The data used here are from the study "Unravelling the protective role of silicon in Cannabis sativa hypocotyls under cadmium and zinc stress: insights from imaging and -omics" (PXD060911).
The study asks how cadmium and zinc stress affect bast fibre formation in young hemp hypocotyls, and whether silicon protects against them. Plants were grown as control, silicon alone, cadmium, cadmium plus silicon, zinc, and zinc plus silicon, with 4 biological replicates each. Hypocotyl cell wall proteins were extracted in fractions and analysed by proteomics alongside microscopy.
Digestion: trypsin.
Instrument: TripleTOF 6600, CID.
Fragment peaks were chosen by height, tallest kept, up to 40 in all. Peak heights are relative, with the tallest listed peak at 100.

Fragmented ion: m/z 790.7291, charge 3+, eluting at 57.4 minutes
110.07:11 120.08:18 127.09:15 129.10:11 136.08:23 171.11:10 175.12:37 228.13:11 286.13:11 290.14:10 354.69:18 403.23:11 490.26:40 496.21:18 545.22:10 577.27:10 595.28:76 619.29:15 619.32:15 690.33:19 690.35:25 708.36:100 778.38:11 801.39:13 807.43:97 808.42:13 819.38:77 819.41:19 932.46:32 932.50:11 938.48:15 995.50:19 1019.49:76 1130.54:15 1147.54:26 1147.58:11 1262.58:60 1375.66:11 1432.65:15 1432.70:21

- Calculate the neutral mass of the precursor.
  From (m/z − 1.00728) × 3 we get 2369.165 Da.

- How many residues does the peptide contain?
  Length: 22 residues.

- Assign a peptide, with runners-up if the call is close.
  HADATVLVMGLDQSIEAESLDR (prob. 99%)

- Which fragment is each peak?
  110.07  imm(H)
171.11  GL internal
175.12  y1
290.14  y2
354.69  b7^2
403.23  y3
490.26  y4
496.21  b5
577.27  b6-H2O
595.28  b6
690.35  y6
708.36  b7
801.39  y7-H2O
807.43  b8
819.38  y7
932.46  y8
938.48  b9
995.50  b10
1019.49  y9
1130.54  y10-NH3
1147.54  y10
1262.58  y11
1375.66  y12
1432.70  y13

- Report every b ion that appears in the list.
  b5, b6, b7, b8, b9 and b10.

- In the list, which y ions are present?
  y1, y2, y3, y4, y6, y7, y8, y9, y10, y11, y12 and y13.

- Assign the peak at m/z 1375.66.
  The peak at m/z 1375.66 comes from y12, that is, the last 12 residues (LDQSIEAESLDR), charge 1+.